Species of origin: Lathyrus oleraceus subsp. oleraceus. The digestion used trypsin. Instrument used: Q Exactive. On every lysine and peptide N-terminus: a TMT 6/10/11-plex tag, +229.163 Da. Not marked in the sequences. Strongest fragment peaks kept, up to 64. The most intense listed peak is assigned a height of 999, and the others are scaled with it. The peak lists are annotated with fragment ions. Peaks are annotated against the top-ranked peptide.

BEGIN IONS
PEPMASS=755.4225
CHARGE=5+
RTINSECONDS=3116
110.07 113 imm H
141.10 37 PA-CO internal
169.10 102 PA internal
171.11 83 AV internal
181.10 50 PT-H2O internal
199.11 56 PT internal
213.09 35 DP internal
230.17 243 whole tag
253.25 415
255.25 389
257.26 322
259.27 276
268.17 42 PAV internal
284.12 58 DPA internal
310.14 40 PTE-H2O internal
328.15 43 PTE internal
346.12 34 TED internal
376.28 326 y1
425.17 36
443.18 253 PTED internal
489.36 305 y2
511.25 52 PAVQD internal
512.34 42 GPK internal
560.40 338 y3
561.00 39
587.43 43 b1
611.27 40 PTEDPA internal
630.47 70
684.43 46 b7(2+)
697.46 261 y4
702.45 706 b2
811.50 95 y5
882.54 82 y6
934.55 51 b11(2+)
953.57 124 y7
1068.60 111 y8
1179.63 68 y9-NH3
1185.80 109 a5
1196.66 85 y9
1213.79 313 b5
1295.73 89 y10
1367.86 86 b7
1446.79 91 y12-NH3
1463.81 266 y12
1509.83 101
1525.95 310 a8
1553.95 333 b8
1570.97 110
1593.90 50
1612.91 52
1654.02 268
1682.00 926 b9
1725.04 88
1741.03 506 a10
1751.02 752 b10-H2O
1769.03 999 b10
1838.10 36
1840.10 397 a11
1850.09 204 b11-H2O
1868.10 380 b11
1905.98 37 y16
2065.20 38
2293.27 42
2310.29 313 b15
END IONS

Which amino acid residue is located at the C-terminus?
The residue is lysine (K).

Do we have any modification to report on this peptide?
No modifications to list.

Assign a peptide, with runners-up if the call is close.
{"KDGPKPGWQSVPTEDPAVQDAANHAIK": "99%"}